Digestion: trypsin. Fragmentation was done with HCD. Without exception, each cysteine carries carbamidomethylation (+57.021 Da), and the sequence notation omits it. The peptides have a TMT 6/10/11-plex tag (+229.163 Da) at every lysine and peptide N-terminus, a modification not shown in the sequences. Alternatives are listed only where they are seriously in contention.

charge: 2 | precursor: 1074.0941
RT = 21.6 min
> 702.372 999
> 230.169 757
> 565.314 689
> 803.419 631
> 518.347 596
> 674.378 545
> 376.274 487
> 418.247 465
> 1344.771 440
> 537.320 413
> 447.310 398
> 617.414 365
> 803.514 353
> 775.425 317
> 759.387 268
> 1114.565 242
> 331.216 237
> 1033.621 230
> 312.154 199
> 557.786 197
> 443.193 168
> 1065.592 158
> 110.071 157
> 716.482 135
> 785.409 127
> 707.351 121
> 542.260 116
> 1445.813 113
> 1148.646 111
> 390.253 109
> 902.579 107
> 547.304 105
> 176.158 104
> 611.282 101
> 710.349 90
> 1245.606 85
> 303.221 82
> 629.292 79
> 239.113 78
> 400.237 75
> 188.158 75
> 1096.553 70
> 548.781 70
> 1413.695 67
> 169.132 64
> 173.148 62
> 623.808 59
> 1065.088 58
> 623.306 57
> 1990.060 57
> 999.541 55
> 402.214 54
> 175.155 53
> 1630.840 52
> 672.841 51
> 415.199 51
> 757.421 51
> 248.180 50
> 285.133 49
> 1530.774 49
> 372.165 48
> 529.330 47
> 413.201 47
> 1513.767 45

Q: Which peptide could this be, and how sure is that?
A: TSFHTPVDMVSVVAAK (almost certain)

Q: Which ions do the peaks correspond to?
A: 376.274 y1 | 447.310 y2 | 518.347 y3 | 617.414 y4 | 716.482 y5 | 803.514 y6 | 902.579 y7 | 1033.621 y8 | 1148.646 y9 | 1344.771 y11 | 1445.813 y12 | 331.216 b1 | 418.247 b2 | 565.314 b3 | 702.372 b4 | 803.419 b5 | 999.541 b7 | 1114.565 b8 | 557.786 b8^2 | 1245.606 b9 | 623.306 b9^2 | 672.841 b10^2 | 1530.774 b12 | 400.237 b2-H2O | 547.304 b3-H2O | 785.409 b5-H2O | 1096.553 b8-H2O | 548.781 b8-H2O^2 | 1413.695 b11-H2O | 707.351 b11-H2O^2 | 303.221 a1 | 390.253 a2 | 537.320 a3 | 674.378 a4 | 775.425 a5 | 1065.088 prec-H2O^2 | 239.113 int(HT) | 285.133 int(FH) | 312.154 int(PVD) | 372.165 int(SFH) | 413.201 int(TPVD) | 443.193 int(PVDM) | 542.260 int(PVDMV) | 629.292 int(PVDMVS) | 110.071 imm(H) | 230.169 intact tag | 623.808 b9^2 M+1